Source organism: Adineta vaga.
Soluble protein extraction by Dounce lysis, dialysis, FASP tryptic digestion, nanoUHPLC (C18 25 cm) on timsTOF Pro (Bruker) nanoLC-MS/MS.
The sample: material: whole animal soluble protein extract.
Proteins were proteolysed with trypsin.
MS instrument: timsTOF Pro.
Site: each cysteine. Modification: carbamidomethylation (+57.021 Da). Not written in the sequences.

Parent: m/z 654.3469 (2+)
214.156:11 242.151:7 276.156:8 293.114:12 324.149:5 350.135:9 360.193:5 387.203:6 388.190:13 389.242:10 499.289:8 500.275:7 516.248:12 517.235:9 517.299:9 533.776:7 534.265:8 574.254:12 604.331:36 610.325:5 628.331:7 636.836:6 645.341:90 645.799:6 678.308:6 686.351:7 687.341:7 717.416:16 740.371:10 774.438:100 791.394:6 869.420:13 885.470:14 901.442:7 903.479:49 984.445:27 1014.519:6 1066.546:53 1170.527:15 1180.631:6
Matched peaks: no ion series assigned
Likeliest peptide: unknown
Measured neutral mass: 1306.679 Da